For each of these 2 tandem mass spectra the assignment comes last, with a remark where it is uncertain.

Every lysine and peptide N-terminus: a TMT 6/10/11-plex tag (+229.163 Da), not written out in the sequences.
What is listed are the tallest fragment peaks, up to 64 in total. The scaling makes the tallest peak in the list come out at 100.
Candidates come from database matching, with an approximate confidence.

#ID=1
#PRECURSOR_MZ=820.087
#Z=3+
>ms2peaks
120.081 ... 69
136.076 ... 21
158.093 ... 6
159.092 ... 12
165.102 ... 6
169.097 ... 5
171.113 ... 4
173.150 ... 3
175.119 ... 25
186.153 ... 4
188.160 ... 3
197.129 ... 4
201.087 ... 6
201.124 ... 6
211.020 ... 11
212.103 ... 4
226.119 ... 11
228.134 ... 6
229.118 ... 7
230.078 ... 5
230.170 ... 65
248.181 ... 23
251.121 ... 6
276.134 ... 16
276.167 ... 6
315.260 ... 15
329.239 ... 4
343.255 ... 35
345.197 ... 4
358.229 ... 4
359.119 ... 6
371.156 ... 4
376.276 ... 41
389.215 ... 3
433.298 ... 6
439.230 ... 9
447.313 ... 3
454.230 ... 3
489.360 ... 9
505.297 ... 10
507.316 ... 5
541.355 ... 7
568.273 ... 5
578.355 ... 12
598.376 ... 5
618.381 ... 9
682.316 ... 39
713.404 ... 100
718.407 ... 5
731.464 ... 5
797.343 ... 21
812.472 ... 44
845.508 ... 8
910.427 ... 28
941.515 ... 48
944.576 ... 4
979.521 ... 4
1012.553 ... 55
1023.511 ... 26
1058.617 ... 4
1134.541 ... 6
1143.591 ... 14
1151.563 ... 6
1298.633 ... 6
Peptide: LPTGDVEAM(ox)FQLLDNEYTR picked at isotope +1 (very strong)
Elemental formula: C105[13C]4H170N25[15N]O36S
Ions assigned:
175.119	y1
276.167	y2
439.230	y3
568.273	y4
682.316	y5
797.343	y6
910.427	y7
1023.511	y8
1151.563	y9
1298.633	y10
343.255	b1
541.355	b3
598.376	b4
713.404	b5
812.472	b6
941.515	b7
1012.553	b8
158.093	y1-NH3
1134.541	y9-NH3
315.260	a1
201.087	EA internal
201.124	VE-CO internal
229.118	VE internal
230.078	DN internal
276.134	FQ internal
359.119	DNE internal
371.156	PTGD internal
389.215	FQL internal
120.081	F immonium
136.076	Y immonium
230.170	whole tag

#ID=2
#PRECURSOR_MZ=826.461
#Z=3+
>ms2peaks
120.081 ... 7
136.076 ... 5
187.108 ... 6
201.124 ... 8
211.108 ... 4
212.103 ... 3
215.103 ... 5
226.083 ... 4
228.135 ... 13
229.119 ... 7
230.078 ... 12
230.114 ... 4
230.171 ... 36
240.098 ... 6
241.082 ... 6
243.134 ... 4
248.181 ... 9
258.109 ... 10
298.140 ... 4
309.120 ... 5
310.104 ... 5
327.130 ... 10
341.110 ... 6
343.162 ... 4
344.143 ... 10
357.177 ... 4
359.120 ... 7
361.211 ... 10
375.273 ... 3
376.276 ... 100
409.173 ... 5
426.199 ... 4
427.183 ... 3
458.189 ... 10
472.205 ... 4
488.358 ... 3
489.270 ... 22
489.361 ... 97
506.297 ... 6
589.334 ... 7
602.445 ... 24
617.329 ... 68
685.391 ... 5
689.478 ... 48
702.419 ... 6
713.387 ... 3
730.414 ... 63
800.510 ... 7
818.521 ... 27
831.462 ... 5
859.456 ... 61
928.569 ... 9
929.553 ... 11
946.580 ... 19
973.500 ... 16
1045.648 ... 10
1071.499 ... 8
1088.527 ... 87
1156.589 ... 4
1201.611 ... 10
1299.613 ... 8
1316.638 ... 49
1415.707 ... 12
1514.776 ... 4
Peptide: M(ox)QQLENDIDVVQESLLK picked at isotope +1 (moderate); else M(ox)QQLEN(deam)DIDVVQESLLK (very weak)
Deamidation and a 13C precursor both add about 1 Da.
Ions assigned under the best match:
376.276	y1
489.361	y2
602.445	y3
689.478	y4
818.521	y5
946.580	y6
1045.648	y7
800.510	y5-H2O
928.569	y6-H2O
929.553	y6-NH3
341.110	END-H2O internal
343.162	NDI internal
357.177	LEN internal
359.120	END internal
458.189	NDID internal
472.205	LEND internal
230.171	whole tag

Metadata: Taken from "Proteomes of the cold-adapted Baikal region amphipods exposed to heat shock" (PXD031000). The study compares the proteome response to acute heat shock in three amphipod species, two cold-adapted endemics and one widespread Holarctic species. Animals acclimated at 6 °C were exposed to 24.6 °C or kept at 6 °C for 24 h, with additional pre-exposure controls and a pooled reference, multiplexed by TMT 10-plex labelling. Conditions of this sample: organism: Eulimnogammarus verrucosus; material: whole body; mixed conditions: heat shock (24.6 °C, 24 h), control 6 °C before and after exposition, pooled reference. Digest: trypsin. The mass spectrometer was Q Exactive. Fragments with a clear isotope pattern were recalculated as singly charged ions.